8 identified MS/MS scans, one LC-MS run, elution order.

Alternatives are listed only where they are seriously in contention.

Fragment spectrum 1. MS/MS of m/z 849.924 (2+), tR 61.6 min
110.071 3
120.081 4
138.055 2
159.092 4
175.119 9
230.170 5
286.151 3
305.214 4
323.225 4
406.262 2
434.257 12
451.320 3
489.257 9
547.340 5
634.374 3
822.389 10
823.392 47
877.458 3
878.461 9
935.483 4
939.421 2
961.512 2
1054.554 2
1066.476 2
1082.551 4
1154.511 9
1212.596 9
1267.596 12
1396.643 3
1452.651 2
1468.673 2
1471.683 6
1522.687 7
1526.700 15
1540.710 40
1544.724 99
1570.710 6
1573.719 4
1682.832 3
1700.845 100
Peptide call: (tmtpro)-EISQDGFEWQR
Reliability: good, 90%
Next best: -
Modified residues: a TMTpro tag on the N-terminus
Chemical formula: C69[13C]7H112N18[15N]2O24
Share of listed intensity explained: 14%
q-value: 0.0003
Source protein: Microtubule-associated protein (Map4, A0A8I5ZRQ1)
Measured neutral mass: 1697.833 Da
Order not fixed by the main ion series: Q4-D5, G6-E8, W9-Q10
Fragment matches: immonium F at 120.081; immonium W at 159.092; y1 at 175.119; y2-NH3 at 286.151; intact tag at 305.214; a1 at 406.262; b1 at 434.257; y3 at 489.257; b2 at 547.340; b3 at 634.374; y6 at 822.389; b5 at 877.458

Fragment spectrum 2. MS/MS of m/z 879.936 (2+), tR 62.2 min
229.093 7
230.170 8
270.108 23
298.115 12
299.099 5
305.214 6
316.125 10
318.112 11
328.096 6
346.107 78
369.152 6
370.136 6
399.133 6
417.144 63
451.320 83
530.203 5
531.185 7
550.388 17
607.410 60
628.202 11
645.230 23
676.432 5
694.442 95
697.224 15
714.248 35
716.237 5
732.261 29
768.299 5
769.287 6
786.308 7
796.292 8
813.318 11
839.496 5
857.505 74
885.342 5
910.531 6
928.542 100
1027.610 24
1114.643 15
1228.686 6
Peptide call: (ac)-GDMANNSVAYSGVK(tmtpro)
Reliability: firm, 99%
Next best: -
Modified residues: acetylation on the N-terminus and a TMTpro tag on K14
Chemical formula: C68[13C]7H120N18[15N]2O26S
Share of listed intensity explained: 89%
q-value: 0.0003
Source protein: Plasma membrane calcium-transporting ATPase 1 (Atp2b1, P11505)
Measured neutral mass: 1757.857 Da
Order not fixed by the main ion series: G1-M3
Fragment matches: internal NN at 229.093; internal NNS-H2O at 298.115; intact tag at 305.214; internal NNS at 316.125; a3 at 318.112; b3-H2O at 328.096; b3 at 346.107; b4-H2O at 399.133; b4 at 417.144; y1 at 451.320; b5 at 531.185; y2 at 550.388; y3 at 607.410; b6-NH3 at 628.202; b6 at 645.230; y4-H2O at 676.432; y4 at 694.442; b7-H2O at 714.248; b7 at 732.261; b8-H2O at 813.318; y5-H2O at 839.496; y5 at 857.505; b9-NH3 at 885.342; y6-H2O at 910.531; y6 at 928.542; y7 at 1027.610; y8 at 1114.643; y9 at 1228.686

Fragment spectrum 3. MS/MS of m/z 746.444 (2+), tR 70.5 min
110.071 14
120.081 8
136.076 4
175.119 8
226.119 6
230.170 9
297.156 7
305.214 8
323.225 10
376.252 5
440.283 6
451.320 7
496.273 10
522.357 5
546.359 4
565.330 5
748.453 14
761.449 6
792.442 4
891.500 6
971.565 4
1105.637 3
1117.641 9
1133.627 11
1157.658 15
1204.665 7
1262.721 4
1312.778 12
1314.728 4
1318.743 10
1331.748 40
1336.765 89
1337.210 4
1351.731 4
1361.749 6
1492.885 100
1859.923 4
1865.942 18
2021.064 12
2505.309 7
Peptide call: (tmtpro)-AGLSAGLTALASR
Reliability: good, 90%
Next best: -
Modified residues: a TMTpro tag on the N-terminus
Chemical formula: C58[13C]7H115N17[15N]2O20
Share of listed intensity explained: 6%
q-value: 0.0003
Source protein: Ankyrin repeat and sterile alpha motif domain containing 1A (Anks1a, A0A8I6AJG9)
Measured neutral mass: 1490.873 Da
Order not fixed by the main ion series: G2-L3, S4-G6, L7-S12
Fragment matches: y1 at 175.119; intact tag at 305.214; b1 at 376.252; b3 at 546.359; b6 at 761.449

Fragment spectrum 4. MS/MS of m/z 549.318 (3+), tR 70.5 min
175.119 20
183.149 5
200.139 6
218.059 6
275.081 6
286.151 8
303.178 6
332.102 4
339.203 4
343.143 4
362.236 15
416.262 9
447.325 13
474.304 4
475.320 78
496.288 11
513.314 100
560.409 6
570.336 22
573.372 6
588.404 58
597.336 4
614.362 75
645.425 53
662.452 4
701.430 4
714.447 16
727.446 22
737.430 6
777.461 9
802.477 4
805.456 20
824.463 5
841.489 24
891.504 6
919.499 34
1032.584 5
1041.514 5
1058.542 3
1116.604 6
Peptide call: (tmtpro)-GLLGC(cam)NITPLQR
Reliability: firm, 99%
Next best: -
Modified residues: a TMTpro tag on the N-terminus and carbamidomethylation on C5
Chemical formula: C65[13C]7H125N19[15N]2O20S
Share of listed intensity explained: 88%
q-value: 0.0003
Source protein: 26S proteasome non-ATPase regulatory subunit 9 (Psmd9, Q9WTV5)
Measured neutral mass: 1644.932 Da
Order not fixed by the main ion series: none
Fragment matches: y1 at 175.119; internal GC(cam) at 218.059; internal C(cam)N at 275.081; y2-NH3 at 286.151; y2 at 303.178; internal GC(cam)N at 332.102; internal PLQ at 339.203; b1 at 362.236; y3 at 416.262; a2 at 447.325; b2 at 475.320; y4-NH3 at 496.288; y4 at 513.314; a3 at 560.409; b3 at 588.404; y5-NH3 at 597.336; y5 at 614.362; b4 at 645.425; y6 at 727.446; a5 at 777.461; b5 at 805.456; y7-NH3 at 824.463; y7 at 841.489; a6 at 891.504; b6 at 919.499; b7 at 1032.584; y9-NH3 at 1041.514; y9 at 1058.542; b8-NH3 at 1116.604

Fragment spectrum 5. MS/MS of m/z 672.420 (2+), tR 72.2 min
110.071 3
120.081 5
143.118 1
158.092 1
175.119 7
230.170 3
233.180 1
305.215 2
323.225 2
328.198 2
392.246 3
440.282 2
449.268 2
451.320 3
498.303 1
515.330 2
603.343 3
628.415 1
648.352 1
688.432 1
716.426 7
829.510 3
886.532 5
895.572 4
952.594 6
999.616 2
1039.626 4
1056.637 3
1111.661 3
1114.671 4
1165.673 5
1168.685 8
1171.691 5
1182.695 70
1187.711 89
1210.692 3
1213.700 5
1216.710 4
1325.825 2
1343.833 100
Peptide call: (tmtpro)-SGPGLIGLGIR
Reliability: good, 90%
Next best: -
Modified residues: a TMTpro tag on the N-terminus
Chemical formula: C54[13C]7H107N15[15N]2O16
Share of listed intensity explained: 41%
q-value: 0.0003
Measured neutral mass: 1342.825 Da
Order not fixed by the main ion series: P3-G4
Fragment matches: y1-NH3 at 158.092; y1 at 175.119; intact tag at 305.215; y3-NH3 at 328.198; b1 at 392.246; b2 at 449.268; y5-NH3 at 498.303; y5 at 515.330; b4 at 603.343; y6 at 628.415; a5 at 688.432; b5 at 716.426; b6 at 829.510; b7 at 886.532; y9 at 895.572; y10 at 952.594; b8 at 999.616; b9 at 1056.637; prec at 1343.833

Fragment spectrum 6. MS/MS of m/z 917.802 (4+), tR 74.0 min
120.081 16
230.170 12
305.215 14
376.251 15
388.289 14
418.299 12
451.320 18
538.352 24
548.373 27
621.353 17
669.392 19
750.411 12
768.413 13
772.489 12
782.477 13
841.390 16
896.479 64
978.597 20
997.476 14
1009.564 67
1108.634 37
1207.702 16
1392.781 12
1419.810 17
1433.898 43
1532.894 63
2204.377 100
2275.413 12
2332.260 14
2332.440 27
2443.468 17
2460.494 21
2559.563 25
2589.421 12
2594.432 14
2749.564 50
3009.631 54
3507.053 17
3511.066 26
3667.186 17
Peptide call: (tmtpro)-TQSFQLVVQGAPELK(tmtpro)PNEIK(tmtpro)PK(tmtpro)
Reliability: good, 90%
Next best: -
Modified residues: a TMTpro tag on the N-terminus, a TMTpro tag on K15, a TMTpro tag on K20 and a TMTpro tag on K22
Chemical formula: C143[13C]28H283N33[15N]8O45
Share of listed intensity explained: 37%
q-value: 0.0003
Source protein: Basal cell adhesion molecule (Bcam, Q9ESS6)
Measured neutral mass: 3667.179 Da
Order not fixed by the main ion series: T1-S3, F4-Q5, Q9-G10, A11-K15, P16-K20
Fragment matches: immonium F at 120.081; intact tag at 305.215; y1 at 451.320; y2 at 548.373; b3 at 621.353; b4-H2O at 750.411; internal PELK(tmtpro) at 772.489; b5 at 896.479; b6 at 1009.564; b7 at 1108.634; b8 at 1207.702; b10 at 1392.781; y7 at 1433.898; y14-H2O at 2443.468

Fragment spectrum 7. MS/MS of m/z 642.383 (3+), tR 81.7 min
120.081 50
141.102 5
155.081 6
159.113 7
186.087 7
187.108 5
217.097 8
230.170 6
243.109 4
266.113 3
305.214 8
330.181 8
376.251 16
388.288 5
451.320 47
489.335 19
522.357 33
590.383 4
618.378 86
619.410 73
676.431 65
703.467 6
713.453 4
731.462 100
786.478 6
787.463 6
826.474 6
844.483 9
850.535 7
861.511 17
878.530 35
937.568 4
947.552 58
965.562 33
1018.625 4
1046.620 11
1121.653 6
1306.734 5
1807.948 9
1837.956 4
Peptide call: (tmtpro)-AIELFSVGQGPAK(tmtpro)
Reliability: firm, 99%
Next best: -
Modified residues: a TMTpro tag on the N-terminus and a TMTpro tag on K13
Chemical formula: C76[13C]14H147N17[15N]4O24
Share of listed intensity explained: 92%
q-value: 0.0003
Source protein: Glycylpeptide N-tetradecanoyltransferase 1 (Nmt1, Q8K1Q0)
Measured neutral mass: 1924.127 Da
Order not fixed by the main ion series: none
Fragment matches: immonium F at 120.081; internal GP at 155.081; internal SV-CO at 159.113; internal GQ at 186.087; internal SV at 187.108; internal GQG at 243.109; intact tag at 305.214; b1 at 376.251; y1 at 451.320; b2 at 489.335; y2 at 522.357; a3 at 590.383; b3 at 618.378; y3 at 619.410; y4 at 676.431; a4 at 703.467; b4-H2O at 713.453; b4 at 731.462; y5-NH3 at 787.463; y6-NH3 at 844.483; a5 at 850.535; y6 at 861.511; b5 at 878.530; a6 at 937.568; b6-H2O at 947.552; b6 at 965.562; b7-H2O at 1046.620; b8 at 1121.653; b10 at 1306.734

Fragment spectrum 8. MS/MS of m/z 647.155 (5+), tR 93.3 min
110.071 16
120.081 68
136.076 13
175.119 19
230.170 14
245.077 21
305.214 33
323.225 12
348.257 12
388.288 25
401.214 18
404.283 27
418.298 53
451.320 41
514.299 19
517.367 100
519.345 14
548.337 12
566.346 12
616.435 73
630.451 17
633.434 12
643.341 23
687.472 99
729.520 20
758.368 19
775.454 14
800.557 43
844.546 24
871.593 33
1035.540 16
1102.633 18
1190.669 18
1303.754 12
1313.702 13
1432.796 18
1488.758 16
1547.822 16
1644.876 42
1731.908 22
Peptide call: (tmtpro)-LVVLDEELEGVSPDELK(tmtpro)DELPER
Reliability: firm, 99%
Next best: -
Modified residues: a TMTpro tag on the N-terminus and a TMTpro tag on K17
Chemical formula: C130[13C]14H237N29[15N]4O49
Share of listed intensity explained: 53%
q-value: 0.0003
Source protein: Glia maturation factor beta (Gmfb, Q63228)
Measured neutral mass: 3230.739 Da
Order not fixed by the main ion series: L8-V11, P21-E22
Fragment matches: y1 at 175.119; internal DE at 245.077; intact tag at 305.214; y3 at 401.214; b1 at 418.298; y4 at 514.299; b2 at 517.367; internal K(tmtpro)D at 548.337; b3 at 616.435; y5 at 643.341; b4 at 729.520; y6 at 758.368; b5 at 844.546; b7 at 1102.633; y7 at 1190.669; y8 at 1303.754; y9 at 1432.796; y10 at 1547.822; y11 at 1644.876; y12 at 1731.908

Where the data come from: Source organism: Rattus norvegicus. Young adult (8 weeks) and aged (70 weeks) rats received ethanol or water by gavage every other day ten times, then were tested for spatial memory and behavioral flexibility. Hippocampal proteomes and phosphoproteomes were compared between ethanol- and water-treated rats within each age group using TMTpro multiplexing, with one plex per age group fractionated into many runs. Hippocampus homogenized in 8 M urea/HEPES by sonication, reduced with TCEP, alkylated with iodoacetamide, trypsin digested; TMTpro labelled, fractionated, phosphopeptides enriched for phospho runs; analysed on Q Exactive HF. Experimental condition: material: hippocampus; time: young adult (8 weeks old at start); tmt mix: ethanol gavage and water gavage rats; fraction: 15. Digest: trypsin. Spectra from Q Exactive HF.